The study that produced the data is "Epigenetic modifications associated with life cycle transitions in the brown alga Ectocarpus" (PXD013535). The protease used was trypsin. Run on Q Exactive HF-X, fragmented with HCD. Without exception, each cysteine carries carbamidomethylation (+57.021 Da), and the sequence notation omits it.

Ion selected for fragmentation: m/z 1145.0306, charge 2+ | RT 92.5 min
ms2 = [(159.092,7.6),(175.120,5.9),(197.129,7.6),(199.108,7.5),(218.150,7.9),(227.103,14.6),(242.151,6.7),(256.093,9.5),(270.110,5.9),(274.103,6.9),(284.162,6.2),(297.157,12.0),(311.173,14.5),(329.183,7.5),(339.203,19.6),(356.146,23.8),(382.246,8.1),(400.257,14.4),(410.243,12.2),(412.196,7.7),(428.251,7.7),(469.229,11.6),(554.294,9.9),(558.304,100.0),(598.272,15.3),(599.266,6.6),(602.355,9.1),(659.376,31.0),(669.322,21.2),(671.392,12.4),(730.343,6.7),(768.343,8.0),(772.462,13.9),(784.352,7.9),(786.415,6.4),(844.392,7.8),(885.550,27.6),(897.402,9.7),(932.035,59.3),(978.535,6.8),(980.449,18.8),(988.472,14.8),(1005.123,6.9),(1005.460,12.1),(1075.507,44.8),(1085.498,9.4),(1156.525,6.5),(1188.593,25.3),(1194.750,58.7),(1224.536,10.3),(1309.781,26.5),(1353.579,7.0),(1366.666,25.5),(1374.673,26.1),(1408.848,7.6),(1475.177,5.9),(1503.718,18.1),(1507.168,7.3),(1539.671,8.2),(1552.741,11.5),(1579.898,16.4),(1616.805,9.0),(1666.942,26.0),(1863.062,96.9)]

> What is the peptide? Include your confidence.
ESTPEELEWLSSDDIPGWAK
Confidence: secure
Runners-up: none in contention

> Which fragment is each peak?
y5 = 558.304 | y10 = 1075.507 | y12 = 1374.673 | y11 = 1188.593 | internal-PEE = 356.146 | y13 = 1503.718 | internal-PEELE = 598.272 | y9 = 988.472 | y6 = 671.392 | internal-PEEL = 469.229 | y14 = 1616.805 | b7-H2O = 768.343 | y2 = 218.150 | internal-PEELEW = 784.352 | internal-PGWA = 412.196 | Imm-W = 159.092 | y7 = 786.415
Further peaks fit a co-eluting peptide: LGASVPVSGNVDPLVLLGPTSGIK/2 at m/z 1145.66, with b3 = 242.151 | b4 = 329.183 | b5 = 428.251 | y6 = 602.355 | y7 = 659.376 | y8 = 772.462 | y12 = 1194.750 | y13 = 1309.781 | y14 = 1408.848 | y17 = 1666.942 | y19 = 1863.062